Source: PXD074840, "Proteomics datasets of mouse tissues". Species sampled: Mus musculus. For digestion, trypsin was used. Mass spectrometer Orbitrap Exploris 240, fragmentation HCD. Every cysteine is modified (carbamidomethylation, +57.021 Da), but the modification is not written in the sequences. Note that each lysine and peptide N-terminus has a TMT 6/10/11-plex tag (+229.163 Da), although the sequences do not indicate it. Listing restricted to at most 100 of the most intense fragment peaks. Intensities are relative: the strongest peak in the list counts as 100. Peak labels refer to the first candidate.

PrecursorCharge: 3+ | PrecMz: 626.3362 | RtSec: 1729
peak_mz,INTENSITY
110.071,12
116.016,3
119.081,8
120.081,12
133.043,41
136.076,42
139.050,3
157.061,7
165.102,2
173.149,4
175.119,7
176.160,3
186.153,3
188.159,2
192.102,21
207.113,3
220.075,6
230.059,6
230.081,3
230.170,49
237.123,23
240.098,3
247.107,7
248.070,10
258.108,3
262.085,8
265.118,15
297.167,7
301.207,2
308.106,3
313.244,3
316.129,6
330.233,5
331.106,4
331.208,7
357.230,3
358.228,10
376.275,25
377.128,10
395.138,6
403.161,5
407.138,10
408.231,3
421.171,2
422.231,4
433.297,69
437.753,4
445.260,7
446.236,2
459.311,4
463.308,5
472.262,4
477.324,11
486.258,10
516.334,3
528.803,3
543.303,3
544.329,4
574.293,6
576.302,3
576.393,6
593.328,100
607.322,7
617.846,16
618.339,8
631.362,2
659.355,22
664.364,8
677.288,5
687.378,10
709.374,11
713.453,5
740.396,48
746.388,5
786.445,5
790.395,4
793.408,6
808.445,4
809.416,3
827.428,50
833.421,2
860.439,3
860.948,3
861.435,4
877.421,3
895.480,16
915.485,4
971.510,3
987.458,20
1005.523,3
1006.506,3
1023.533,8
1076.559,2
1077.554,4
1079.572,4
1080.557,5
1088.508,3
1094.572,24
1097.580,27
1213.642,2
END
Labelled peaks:
y1: 376.275
y2: 433.297
y3: 593.328
y3^2+: 297.167
y4: 664.364
y5: 793.408
b5^2+: 422.231
b6: 971.510
b6^2+: 486.258
b8: 1213.642
b8^2+: 607.322
y3-17: 576.302
C(cam) immonium: 133.043
cleaved tag: 230.170
Best candidate: RQAEEQLEACGK
Estimated probability: 0.98
Formula: C72[13C]8H135N21[15N]2O26S
Calculated mass: 1875.9878 Da
Error: -0.6 ppm
Bonds covered: 7 of 11
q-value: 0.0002
Species: Mus musculus
Order taken from the database: R1-E5